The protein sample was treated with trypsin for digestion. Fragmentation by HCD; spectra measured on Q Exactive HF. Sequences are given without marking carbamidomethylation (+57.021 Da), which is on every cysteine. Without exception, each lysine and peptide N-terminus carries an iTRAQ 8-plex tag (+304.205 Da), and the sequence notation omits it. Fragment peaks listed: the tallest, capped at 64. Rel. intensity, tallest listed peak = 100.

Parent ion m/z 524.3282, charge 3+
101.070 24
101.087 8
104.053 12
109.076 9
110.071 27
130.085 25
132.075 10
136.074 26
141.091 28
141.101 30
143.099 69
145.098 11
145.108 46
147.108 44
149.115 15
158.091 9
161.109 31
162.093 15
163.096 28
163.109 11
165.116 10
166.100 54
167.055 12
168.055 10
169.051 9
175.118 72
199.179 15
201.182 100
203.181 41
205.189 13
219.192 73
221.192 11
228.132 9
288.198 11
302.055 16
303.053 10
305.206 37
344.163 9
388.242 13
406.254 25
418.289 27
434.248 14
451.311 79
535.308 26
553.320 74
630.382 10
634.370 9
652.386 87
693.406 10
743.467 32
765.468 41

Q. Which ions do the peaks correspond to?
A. 451.311 = y1 +K; 693.406 = y3 +NQ; 406.254 = b1 +T; 553.320 = b2 +F; 652.386 = b3 +V; 765.468 = b4 +L; 535.308 = b2-H2O; 634.370 = b3-H2O; 101.070 = imm(Q); 305.206 = intact tag

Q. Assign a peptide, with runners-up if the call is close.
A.
1. TFVLINQK 0.99